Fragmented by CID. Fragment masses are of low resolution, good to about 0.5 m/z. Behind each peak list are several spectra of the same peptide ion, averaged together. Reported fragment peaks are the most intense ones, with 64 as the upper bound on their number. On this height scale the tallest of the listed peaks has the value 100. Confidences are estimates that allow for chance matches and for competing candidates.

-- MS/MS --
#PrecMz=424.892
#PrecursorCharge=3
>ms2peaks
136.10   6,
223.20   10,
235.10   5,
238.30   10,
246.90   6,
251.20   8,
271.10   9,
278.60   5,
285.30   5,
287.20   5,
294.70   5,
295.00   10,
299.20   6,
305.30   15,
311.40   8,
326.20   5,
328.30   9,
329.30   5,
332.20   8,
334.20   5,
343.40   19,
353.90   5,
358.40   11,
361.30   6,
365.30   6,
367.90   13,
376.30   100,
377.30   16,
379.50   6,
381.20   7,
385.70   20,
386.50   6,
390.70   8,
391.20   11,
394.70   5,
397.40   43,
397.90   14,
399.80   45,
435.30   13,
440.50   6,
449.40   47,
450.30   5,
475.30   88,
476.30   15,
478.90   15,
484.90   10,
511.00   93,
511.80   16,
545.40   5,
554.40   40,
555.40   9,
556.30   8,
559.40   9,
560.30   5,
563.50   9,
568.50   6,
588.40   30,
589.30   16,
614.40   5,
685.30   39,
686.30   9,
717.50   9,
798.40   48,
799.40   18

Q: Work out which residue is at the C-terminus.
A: Lysine [K].

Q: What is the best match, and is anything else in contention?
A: M(ox)SHLAELVASAK
Chance of being right: 0.99

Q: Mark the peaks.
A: 305.30 -> y3+, 376.30 -> y4+, 475.30 -> y5+, 238.30 -> y5++, 588.40 -> y6+, 295.00 -> y6++, 717.50 -> y7+, 394.70 -> y8++, 563.50 -> y11++, 235.10 -> b2+, 685.30 -> b6+, 343.40 -> b6++, 798.40 -> b7+, 399.80 -> b7++, 449.40 -> b8++, 484.90 -> b9++, 287.20 -> y3-H2O+, 385.70 -> y8-H2O++, 511.00 -> y10-H2O++, 334.20 -> b6-H2O++, 390.70 -> b7-H2O++, 377.30 -> y4+ isotope, 476.30 -> y5+ isotope, 686.30 -> b6+ isotope, 799.40 -> b7+ isotope

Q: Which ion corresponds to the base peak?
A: The peak at m/z 376.30 comes from y4+, that is, the last 4 residues (ASAK), charge 1+.

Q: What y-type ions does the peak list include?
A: y3, y4, y5, y6, y7, y8 and y11.

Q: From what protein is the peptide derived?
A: Phenylalanine--tRNA ligase alpha subunit (pheS, P08312), residues 1 to 12.

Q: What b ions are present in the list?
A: b2, b6, b7, b8 and b9.